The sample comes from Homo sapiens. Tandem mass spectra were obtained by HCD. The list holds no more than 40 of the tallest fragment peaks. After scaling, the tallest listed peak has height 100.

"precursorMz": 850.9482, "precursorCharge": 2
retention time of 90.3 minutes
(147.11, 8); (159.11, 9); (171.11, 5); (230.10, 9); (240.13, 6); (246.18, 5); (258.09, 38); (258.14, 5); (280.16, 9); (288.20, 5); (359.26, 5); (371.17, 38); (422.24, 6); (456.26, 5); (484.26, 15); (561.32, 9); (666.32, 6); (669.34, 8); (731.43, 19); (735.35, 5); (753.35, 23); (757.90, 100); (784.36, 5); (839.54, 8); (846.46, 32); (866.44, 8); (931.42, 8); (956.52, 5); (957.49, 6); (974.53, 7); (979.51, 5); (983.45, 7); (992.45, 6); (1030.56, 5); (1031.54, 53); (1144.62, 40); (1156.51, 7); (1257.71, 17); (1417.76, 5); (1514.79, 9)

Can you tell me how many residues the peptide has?
It has 16 residues.

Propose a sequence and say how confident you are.
1. SVPC(cam)ILGQN(deam)GISDLVK	near certain

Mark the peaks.
y14^2+ = 757.90; y10 = 1031.54; y11 = 1144.62; int(PC(cam)) = 258.09; int(PC(cam)I) = 371.17; y8 = 846.46; y7 = 731.43; y12 = 1257.71; int(PC(cam)IL) = 484.26; y14 = 1514.79; int(PC(cam)-CO) = 230.10; a2 = 159.11; y5 = 561.32; int(PC(cam)ILGQ) = 669.34; y1 = 147.11; y9-NH3 = 957.49; int(GIS-H2O) = 240.13; y2 = 246.18; int(GIS) = 258.14; int(LG) = 171.11; y3 = 359.26